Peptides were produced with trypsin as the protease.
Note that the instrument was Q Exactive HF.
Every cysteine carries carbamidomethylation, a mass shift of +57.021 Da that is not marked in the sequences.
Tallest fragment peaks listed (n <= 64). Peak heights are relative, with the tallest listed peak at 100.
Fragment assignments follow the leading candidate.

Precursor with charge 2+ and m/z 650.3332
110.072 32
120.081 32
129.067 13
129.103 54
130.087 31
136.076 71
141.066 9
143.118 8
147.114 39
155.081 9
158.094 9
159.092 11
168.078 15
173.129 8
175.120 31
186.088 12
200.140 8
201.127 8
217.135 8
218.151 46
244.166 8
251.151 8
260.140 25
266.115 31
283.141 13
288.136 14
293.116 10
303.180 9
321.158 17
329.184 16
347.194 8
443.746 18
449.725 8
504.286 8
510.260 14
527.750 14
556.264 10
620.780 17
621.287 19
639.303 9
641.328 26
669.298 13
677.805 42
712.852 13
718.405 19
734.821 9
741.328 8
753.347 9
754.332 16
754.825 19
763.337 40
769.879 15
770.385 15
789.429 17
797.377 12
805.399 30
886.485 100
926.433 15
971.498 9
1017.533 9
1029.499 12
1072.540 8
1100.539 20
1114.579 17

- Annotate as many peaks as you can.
  175.120: y1
789.429: y7
886.485: y8
443.746: y8^2
1017.533: y9
1114.579: y10
186.088: b2
283.141: b3
168.078: b2-H2O
266.115: b3-NH3
621.287: b7-H2O
158.094: a2
641.328: parent-H2O^2

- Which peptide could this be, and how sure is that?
  QGPMPAGMLIER (0.99)

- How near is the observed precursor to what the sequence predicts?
  A theoretical m/z of 650.3310 puts the error at +3.3 ppm.

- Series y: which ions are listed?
  y1, y7, y8, y9 and y10.

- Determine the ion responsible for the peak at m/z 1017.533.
  m/z 1017.533 = y9; the last 9 residues (MPAGMLIER), charge 1+.